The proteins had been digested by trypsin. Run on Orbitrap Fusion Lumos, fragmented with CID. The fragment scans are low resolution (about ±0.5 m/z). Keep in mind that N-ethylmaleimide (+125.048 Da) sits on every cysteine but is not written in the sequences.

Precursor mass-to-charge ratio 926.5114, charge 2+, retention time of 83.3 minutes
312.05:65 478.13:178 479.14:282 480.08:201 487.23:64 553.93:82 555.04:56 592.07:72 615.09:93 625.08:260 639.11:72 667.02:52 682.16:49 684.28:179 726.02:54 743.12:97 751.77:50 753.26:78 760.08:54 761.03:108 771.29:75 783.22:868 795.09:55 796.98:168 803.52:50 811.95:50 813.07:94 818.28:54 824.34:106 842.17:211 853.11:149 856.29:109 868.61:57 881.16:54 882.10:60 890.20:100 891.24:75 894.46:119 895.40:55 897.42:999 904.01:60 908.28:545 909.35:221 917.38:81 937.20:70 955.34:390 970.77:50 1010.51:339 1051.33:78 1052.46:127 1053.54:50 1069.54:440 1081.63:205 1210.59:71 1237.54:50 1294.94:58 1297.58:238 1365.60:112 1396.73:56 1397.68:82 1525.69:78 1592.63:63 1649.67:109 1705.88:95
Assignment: AVGVEVSEALNPAQQVIK [99%]
Modified residues: none
Formula: C81H138N22O27
Cleavages seen: 13 of 17
Measured neutral mass: 1851.008 Da
Annotated peaks: 487.23 (y4) | 615.09 (y5) | 743.12 (a8) | 753.26 (b8-H2O) | 771.29 (b8) | 783.22 (y7) | 813.07 (y15(2+)) | 824.34 (b9-H2O) | 842.17 (b9) | 897.42 (y8) | 917.38 (precursor-H2O(2+)) | 955.34 (b10) | 1010.51 (y9) | 1051.33 (b11-H2O) | 1052.46 (b11-NH3) | 1053.54 (b11-NH3 iso1) | 1069.54 (b11) | 1081.63 (y10) | 1210.59 (y11) | 1237.54 (b13) | 1297.58 (y12) | 1365.60 (b14) | 1396.73 (y13) | 1525.69 (y14) | 1592.63 (b16) | 1705.88 (b17)